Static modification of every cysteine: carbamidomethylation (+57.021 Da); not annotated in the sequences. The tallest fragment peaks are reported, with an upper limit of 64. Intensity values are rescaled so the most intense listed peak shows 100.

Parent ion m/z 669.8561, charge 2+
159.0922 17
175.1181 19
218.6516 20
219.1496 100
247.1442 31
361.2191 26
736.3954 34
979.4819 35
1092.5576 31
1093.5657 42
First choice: FVLNEVFEVSR (prob. 99%)
PTMs: none | Precursor error: -0.2 ppm | Matched intensity: 89% | Organism: Pseudomonas aeruginosa | Observed mass: 1337.698 Da
Ions assigned: 175.1181 = y1, 361.2191 = y3, 736.3954 = y6, 979.4819 = y8, 1092.5576 = y9, 247.1442 = b2, 219.1496 = a2, 1093.5657 = y9 isotope

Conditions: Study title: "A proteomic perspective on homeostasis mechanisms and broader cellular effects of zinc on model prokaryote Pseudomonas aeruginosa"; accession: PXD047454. Sample organism: Pseudomonas aeruginosa PAO1. Sample details: material: cells; medium: M9 minimal medium; time: 16 h (mid-log phase). Enzymatic digestion was performed using trypsin. What were the spectra measured on? Q Exactive.